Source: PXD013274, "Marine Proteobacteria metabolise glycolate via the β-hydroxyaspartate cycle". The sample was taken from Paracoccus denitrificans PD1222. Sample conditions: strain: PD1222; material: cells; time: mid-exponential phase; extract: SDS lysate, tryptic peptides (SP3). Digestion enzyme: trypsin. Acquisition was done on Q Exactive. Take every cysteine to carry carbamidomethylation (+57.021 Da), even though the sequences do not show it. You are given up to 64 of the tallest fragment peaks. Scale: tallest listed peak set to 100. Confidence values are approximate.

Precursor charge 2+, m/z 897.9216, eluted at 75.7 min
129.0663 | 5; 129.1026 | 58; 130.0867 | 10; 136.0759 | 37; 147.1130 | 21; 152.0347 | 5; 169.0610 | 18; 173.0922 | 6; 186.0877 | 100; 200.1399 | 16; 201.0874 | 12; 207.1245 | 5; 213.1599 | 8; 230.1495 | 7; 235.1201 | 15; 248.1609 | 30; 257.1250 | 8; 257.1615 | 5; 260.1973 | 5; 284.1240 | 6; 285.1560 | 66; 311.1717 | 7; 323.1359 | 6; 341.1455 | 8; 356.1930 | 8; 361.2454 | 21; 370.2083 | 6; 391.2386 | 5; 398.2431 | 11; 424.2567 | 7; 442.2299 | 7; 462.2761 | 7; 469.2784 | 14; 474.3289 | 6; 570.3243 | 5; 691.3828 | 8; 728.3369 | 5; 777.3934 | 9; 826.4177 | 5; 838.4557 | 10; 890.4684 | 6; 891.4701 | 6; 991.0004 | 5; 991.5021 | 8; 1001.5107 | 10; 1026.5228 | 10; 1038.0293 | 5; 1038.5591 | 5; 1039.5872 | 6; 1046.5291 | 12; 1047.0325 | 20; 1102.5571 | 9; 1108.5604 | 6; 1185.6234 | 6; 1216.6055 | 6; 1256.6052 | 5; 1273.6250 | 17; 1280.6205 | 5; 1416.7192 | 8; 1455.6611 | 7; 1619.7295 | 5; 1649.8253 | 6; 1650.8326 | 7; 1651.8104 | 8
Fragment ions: y1 (147.1130) | y2 (260.1973) | y3 (391.2386) | y4 (462.2761) | y6 (691.3828) | y7 (838.4557) | y8 (1001.5107) | y9 (1102.5571) | y10 (1216.6055) | y11 (1273.6250) | b2 (201.0874) | y1-H2O (129.1026) | y1-NH3 (130.0867) | y11-NH3 (1256.6052) | b3-H2O (284.1240) | b4-H2O (341.1455) | a2 (173.0922) | Y immonium (136.0759)
Best candidate: EATGYGNTYFTQAMLK (confidence 99%)
Mods: none; Error: -0.4 ppm; Share of listed intensity explained: 31%; Cleavages seen: 11 of 15; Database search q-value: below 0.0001; Taxon: Paracoccus denitrificans; Observed mass: 1793.829 Da; Order taken from the database: E1-A2, T3-Y5, T11-Q12